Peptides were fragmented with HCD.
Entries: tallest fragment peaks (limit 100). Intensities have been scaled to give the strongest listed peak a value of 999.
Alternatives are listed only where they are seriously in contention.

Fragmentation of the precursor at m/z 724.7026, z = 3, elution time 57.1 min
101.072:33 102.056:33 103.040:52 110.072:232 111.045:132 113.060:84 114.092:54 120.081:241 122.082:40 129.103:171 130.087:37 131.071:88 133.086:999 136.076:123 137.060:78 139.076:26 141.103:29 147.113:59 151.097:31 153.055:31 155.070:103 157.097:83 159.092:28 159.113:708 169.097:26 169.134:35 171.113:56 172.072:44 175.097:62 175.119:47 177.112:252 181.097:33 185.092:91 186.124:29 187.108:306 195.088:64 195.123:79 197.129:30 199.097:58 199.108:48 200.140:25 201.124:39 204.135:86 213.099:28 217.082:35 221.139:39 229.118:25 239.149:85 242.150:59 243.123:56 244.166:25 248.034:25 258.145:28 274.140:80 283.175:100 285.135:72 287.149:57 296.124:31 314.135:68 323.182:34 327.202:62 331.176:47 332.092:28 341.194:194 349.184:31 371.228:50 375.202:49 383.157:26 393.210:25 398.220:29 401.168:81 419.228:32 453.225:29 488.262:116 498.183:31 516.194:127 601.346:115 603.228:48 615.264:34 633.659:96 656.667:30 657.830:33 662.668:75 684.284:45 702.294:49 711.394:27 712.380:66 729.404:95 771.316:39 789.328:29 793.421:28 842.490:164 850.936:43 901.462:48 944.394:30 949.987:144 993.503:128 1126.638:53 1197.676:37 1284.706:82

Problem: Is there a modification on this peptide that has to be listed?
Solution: None.

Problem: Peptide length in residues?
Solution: The peptide is 21 residues long.

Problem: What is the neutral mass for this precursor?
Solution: With 1.00728 as the proton mass, (m/z − 1.00728) × 3 = 2171.086 Da.

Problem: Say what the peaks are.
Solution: 147.113 y1+ | 204.135 y2+ | 341.194 y3+ | 488.262 y4+ | 601.346 y5+ | 729.404 y6+ | 842.490 y7+ | 1126.638 y10+ | 1197.676 y11+ | 1284.706 y12+ | 793.421 y15++ | 850.936 y16++ | 901.462 y17++ | 949.987 y18++ | 633.659 y18+++ | 993.503 y19++ | 662.668 y19+++ | 187.108 b2+ | 274.140 b3+ | 789.328 b8+ | 129.103 y1-H2O+ | 130.087 y1-NH3+ | 186.124 y2-H2O+ | 323.182 y3-H2O+ | 712.380 y6-NH3+ | 169.097 b2-H2O+ | 771.316 b8-H2O+ | 159.113 a2+ | 258.145 VSA internal | 296.124 PTD-H2O internal | 314.135 PTD internal | 398.220 LFH internal | 401.168 SPTD internal | 516.194 PTDSD internal | 615.264 PTDSDV internal | 101.072 imm. Q | 110.072 imm. H | 120.081 imm. F

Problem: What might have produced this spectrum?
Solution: SVSPTDSDVSAGNILQLFHGK
Confidence: firm
Next best: nothing close